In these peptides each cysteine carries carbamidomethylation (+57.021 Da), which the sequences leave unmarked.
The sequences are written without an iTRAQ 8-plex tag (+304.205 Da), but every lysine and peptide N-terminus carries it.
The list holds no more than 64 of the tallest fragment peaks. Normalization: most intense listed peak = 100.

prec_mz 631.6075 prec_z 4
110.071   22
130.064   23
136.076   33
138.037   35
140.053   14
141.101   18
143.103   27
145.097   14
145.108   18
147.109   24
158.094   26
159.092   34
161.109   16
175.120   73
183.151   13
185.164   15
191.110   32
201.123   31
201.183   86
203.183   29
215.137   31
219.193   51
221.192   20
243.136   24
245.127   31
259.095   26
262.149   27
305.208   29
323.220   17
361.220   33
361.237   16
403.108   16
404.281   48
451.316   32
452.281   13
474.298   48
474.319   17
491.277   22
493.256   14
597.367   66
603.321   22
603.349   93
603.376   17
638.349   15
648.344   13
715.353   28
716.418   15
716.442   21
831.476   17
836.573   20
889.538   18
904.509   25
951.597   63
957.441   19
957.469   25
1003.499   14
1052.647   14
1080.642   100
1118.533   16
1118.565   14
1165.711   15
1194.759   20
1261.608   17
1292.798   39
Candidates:
1) VKDELVLDGN(deam)DIELVSR 90%
PTMs: deamidation on N10
Share of listed intensity explained: 43%
Bonds covered: 14 of 16
Measured neutral mass: 2522.401 Da
Order taken from the database: G9-D11
Fragment ions: 1080.642 = b4; 603.349 = y5; 175.120 = y1; 597.367 = b5++; 951.597 = b3; 404.281 = b1; 474.298 = y4; 1292.798 = b6; 361.220 = y3; 245.127 = y2-NH3; 262.149 = y2; 158.094 = y1-NH3; 904.509 = b11++; 716.442 = y6; 836.573 = b2; 403.108 = int DGN(deam)D; 1118.533 = y10; 1052.647 = a4; 1003.499 = y9; 493.256 = y9-H2O++

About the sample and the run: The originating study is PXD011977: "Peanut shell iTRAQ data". This one is from Arachis hypogaea. Conditions of this sample: run type: fraction series; material: shell; extract: high-pH reversed-phase peptide fraction; itraq channels: mixed treatment conditions. Proteolysis was carried out with trypsin. The instrument was TripleTOF 5600.